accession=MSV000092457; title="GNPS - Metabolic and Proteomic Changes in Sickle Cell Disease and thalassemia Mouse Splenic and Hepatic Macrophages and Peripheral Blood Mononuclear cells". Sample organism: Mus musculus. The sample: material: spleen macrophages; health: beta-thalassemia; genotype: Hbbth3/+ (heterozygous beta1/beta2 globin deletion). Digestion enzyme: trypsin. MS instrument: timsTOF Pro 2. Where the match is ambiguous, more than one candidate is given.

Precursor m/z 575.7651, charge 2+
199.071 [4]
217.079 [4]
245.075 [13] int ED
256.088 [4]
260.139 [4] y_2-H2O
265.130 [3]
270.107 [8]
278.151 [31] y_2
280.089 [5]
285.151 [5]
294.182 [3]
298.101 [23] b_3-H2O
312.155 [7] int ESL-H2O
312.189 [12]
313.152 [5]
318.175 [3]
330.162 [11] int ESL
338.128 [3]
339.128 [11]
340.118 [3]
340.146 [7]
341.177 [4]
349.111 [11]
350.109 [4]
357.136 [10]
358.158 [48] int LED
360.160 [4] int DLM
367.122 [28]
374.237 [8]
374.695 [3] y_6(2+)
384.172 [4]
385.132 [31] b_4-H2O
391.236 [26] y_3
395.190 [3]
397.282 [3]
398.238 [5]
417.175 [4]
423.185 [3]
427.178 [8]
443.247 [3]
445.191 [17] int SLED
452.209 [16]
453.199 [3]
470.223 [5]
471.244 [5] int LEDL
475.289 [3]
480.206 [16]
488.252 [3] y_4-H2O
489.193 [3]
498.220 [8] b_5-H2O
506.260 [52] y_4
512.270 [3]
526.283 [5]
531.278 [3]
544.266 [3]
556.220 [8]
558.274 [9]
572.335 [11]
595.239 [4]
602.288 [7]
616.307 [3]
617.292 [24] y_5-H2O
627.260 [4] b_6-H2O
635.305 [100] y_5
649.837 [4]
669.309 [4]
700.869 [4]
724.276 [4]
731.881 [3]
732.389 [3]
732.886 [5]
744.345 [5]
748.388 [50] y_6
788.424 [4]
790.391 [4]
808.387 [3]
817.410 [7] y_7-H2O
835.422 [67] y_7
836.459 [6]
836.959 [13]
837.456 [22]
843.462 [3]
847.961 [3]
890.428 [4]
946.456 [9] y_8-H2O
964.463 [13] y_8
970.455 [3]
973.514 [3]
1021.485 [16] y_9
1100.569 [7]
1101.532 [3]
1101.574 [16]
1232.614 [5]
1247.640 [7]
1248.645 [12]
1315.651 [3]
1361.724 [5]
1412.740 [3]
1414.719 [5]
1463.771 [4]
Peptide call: EGESLEDLMK - very high, 99%
Mods: none
Chemical formula: C47H79N11O20S
Explained intensity: 56%
Cleavages seen: 8 of 9
From protein: Plastin-2 (Lcp1, Q61233)
Taxon: Mus musculus
Measured neutral mass: 1149.516 Da
Order taken from the database: M9-K10
Probably mixed in: LVINGKPITIFQERDPTNIK, 4+, precursor 574.83. Ions: y_3 374.237, y_4 475.289, y_5 572.335, y_7 843.462, y_9 1100.569, y_10 1247.640